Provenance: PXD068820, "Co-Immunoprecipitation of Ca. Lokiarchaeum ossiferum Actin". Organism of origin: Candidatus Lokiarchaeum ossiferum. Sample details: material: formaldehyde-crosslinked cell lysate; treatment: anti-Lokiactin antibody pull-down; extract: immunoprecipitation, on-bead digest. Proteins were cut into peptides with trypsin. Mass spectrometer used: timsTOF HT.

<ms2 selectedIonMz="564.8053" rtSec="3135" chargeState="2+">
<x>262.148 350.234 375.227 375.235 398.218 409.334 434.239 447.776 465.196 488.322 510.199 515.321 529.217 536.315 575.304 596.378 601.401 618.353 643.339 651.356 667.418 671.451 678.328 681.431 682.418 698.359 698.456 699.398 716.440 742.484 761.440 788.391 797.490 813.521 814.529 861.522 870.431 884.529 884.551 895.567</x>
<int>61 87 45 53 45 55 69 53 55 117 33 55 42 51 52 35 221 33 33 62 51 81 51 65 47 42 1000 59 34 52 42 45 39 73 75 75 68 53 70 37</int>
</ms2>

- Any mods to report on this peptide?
  No, none to report.

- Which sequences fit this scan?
  1) EDWPILLSR 0.99

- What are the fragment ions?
  262.15 is y2, 375.24 is y3, 488.32 is y4, 510.20 is b4-H2O, 601.40 is y5, 681.43 is y6-NH3, 698.46 is y6, 884.53 is y7

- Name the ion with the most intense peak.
  Peak m/z 698.456 -> y6: the last 6 residues (PILLSR), charge 1+.